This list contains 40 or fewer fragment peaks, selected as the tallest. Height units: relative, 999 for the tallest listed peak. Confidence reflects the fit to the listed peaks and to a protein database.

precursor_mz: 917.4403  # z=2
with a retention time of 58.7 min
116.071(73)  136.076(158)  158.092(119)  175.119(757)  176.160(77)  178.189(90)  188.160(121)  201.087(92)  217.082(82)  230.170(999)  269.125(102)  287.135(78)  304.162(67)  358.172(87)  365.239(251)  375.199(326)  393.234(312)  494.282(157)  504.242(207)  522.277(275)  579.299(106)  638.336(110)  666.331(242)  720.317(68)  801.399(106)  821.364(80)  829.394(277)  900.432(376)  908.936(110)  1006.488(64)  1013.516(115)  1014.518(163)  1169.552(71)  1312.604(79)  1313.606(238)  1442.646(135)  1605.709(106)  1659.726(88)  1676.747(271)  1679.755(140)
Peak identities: {"136.08": "immonium Y", "158.09": "y1-17", "175.12": "y1", "201.09": "EA internal", "217.08": "SE internal", "230.17": "tag ion", "287.14": "y2-17", "304.16": "y2", "358.17": "y3-17", "365.24": "a1", "375.20": "y3", "393.23": "b1", "494.28": "a2", "504.24": "y4", "522.28": "b2", "579.30": "b3", "638.34": "a4", "666.33": "b4", "720.32": "y6", "801.40": "a5", "821.36": "y7", "829.39": "b5", "900.43": "b6", "1013.52": "b7", "1312.60": "y12"}
ID: (+229.16)-YEGSYALTSEEAER (99%)
Modifications: a TMT 6/10/11-plex tag on the N-terminus
Calculated mass: 1832.8631 Da
Error: +1.6 ppm
Explained intensity: 75%
Backbone bonds with an ion: 12 of 13
Protein: Caveolae-associated protein 2 (CAVIN2, O95810)
Protein positions: 395-408
Taxon: Homo sapiens
Measured neutral mass: 1832.866 Da

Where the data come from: The sample was obtained from Homo sapiens. Digestion protease: trypsin. Instrument: Q Exactive (fragmentation by HCD).